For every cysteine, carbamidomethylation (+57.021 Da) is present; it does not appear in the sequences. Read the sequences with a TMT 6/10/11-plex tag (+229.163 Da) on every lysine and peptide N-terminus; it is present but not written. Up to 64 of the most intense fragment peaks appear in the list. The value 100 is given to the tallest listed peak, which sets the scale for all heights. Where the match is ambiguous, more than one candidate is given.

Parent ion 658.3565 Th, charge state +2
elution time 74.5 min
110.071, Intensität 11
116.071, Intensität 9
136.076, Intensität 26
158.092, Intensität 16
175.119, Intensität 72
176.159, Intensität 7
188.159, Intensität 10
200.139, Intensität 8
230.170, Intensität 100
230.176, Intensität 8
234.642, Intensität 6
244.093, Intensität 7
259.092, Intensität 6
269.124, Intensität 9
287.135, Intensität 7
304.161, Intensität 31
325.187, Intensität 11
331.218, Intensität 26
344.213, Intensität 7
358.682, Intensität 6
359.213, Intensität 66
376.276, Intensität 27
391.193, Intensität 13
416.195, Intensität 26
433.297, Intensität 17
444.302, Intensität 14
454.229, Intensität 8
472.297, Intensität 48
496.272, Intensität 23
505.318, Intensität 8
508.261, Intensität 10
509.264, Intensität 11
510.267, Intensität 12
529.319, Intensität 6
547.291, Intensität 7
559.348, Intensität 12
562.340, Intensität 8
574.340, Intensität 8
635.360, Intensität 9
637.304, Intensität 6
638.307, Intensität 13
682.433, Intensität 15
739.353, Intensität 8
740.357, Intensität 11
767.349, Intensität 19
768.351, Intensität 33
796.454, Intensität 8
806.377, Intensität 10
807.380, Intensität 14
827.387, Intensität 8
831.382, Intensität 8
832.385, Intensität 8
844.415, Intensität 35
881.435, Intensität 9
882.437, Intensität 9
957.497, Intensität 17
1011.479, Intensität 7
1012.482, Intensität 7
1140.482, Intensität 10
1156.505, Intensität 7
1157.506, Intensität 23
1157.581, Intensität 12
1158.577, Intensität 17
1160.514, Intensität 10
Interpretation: EIPLNESER - 0.99
Calculated monoisotopic mass: 1314.6982 Da | Precursor error: +0.2 ppm | Share of listed intensity explained: 47% | Bonds covered: 6 of 8 | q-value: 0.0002 | From protein: Golgin B1 (GOLGB1, A0A0B8RVV9) | Residues: 992-1000 | Taxon: Sus scrofa | Observed mass: 1314.698 Da
Explained peaks:
- 230.170: cleaved tag
- 175.119: y1
- 359.213: b1
- 472.297: b2
- 844.415: y7
- 304.161: y2
- 331.218: a1
- 957.497: y8
- 158.092: y1-NH3
- 682.433: b4
- 444.302: a2
- 391.193: y3
- 325.187: PLN internal
- 827.387: y7-NH3
- 454.229: PLNE internal
- 287.135: y2-NH3

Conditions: The sample analysed here came from Sus scrofa domesticus. Conditions of this sample: material: lung tissue; tmt mix: control and hydrogen sulfide inhalation lung samples; fraction: fraction 4. enzyme=trypsin. Instrument = Orbitrap Fusion Lumos; fragmentation = HCD.